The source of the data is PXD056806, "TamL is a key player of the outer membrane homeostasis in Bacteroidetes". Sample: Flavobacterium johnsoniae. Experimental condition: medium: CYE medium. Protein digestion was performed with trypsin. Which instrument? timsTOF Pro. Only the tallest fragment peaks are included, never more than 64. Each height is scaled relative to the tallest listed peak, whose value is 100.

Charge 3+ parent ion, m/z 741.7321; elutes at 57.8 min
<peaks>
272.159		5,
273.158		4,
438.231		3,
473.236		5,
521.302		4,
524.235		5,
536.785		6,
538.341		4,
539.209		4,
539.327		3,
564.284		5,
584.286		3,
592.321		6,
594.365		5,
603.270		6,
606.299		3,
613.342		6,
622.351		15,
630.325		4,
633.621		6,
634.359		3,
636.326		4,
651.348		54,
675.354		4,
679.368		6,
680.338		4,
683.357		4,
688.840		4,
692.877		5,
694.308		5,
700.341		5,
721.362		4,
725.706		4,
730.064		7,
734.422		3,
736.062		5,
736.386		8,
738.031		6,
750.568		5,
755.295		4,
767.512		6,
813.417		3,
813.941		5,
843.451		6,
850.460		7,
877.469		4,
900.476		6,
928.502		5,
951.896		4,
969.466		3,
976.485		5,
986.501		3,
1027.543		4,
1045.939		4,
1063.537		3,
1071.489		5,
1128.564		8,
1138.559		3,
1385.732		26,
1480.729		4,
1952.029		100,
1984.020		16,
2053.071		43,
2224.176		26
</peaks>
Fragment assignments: 272.159 b3; 521.302 b6-H2O; 539.327 b6; 592.321 y12²⁺; 636.326 b7-NH3; 651.348 y21³⁺; 692.877 y15²⁺; 734.422 b8-H2O; 736.062 p-NH3³⁺; 736.386 y16²⁺; 1952.029 y21; 2053.071 y22
First choice: GLTPGLNVSGGSGRPGVGADVSIR (0.85); or other (0.15)
Modifications: none; Elemental formula: C93H159N31O32; Matched intensity: 44%; Bond coverage: 6 of 23; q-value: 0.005; Source protein: SusC/RagA family TonB-linked outer membrane protein (BKM63_19805, A0A1J7CKN1); Protein positions: 149-172; Taxon: Flavobacterium johnsoniae; Measured neutral mass: 2222.174 Da; Order not fixed by the main ion series: G1-L2, P4-L6, N7-V8, G10-S12, G13-R24